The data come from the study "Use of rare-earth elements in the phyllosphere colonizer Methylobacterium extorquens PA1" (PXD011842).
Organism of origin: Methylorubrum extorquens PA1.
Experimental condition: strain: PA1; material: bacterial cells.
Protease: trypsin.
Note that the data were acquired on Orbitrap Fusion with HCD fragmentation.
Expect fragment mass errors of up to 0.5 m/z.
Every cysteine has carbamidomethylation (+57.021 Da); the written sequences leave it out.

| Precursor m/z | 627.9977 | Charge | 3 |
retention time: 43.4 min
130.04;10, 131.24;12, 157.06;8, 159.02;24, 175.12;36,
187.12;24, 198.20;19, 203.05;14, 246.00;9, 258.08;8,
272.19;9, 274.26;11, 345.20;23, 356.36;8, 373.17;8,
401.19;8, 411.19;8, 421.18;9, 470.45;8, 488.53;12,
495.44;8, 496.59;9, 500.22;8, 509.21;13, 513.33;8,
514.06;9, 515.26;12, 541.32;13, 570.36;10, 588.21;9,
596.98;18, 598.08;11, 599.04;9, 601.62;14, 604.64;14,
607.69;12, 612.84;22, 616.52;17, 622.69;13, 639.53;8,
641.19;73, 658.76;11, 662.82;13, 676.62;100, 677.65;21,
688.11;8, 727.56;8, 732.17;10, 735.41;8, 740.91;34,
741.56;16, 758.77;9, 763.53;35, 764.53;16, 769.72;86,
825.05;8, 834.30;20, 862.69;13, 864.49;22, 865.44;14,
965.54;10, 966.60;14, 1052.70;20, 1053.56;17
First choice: ASGEGEAGNAVVIAVRPER
Estimated confidence: 99%
PTMs: none
Elemental formula: C78H132N26O28
Theoretical neutral mass: 1880.9704 Da
Explained intensity: 42%
Bond coverage: 11 of 18
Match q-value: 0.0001
Residues whose order the peaks leave open: A1-S2, N9-V11, V12-I13, A14-R16, P17-E18
Annotated peaks:
y1 175.12
y3 401.19
y6 727.56
y8(2+) 470.45
y11(2+) 612.84
y12(2+) 641.19
y13(2+) 676.62
y14(2+) 740.91
y15(2+) 769.72
y16(2+) 834.30
y17(2+) 862.69
b2 159.02
b4 345.20
y1-H2O 157.06